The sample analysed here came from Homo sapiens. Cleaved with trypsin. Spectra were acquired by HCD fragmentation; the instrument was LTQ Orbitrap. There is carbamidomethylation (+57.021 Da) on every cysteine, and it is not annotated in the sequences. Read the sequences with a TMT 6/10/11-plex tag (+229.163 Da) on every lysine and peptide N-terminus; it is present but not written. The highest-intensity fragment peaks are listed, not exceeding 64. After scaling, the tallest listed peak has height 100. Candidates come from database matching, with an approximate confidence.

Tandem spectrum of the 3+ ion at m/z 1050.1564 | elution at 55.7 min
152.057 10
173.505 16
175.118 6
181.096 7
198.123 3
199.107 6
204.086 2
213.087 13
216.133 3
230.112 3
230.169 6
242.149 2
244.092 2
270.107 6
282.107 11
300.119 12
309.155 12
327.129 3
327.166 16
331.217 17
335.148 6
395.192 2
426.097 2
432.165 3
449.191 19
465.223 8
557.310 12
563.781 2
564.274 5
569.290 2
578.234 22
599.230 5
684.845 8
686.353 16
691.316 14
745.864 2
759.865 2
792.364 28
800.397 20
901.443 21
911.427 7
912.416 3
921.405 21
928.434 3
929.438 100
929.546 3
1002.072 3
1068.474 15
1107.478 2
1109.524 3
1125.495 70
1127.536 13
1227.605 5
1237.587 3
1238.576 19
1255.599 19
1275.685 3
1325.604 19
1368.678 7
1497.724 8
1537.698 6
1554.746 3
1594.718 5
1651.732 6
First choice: TPEENEPTQLEGGPDSLGFETLENCR
Assignment confidence: 0.99
Formula: C129[13C]4H207N34[15N]O51S
Bond coverage: 22 of 25
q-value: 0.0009
Source protein: N-acetylglucosamine-1-phosphotransferase subunit gamma (GNPTG, Q9UJJ9)
Residues: 221-246
Fragment ions:
175.118,y1+
181.096,internal PT-H2O
199.107,internal PT
213.087,internal PD
230.112,internal TQ
230.169,cleaved tag
242.149,internal QL
244.092,internal EN
270.107,internal GPD
282.107,internal PDS-H2O
300.119,internal PDS
309.155,internal PTQ-H2O
327.129,internal GGPD
327.166,internal PTQ
331.217,b1+
335.148,y2+
432.165,y3-NH3+
449.191,y3+
557.310,b3+
569.290,internal PTQLE
578.234,y4+
599.230,internal PEENE
686.353,b4+
691.316,y5+
792.364,y6+
800.397,b5+
901.443,a6+
911.427,b6-H2O+
912.416,b6-NH3+
921.405,y7+
929.438,b6+
1068.474,y8+
1107.478,y9-H2O+
1109.524,b8-H2O+
1125.495,y9+
1127.536,b8+
1227.605,a9+
1237.587,b9-H2O+
1238.576,y10+
1255.599,b9+
1325.604,y11+
1368.678,b10+
1497.724,b11+
1537.698,y13+
1554.746,b12+
1594.718,y14+
1651.732,y15+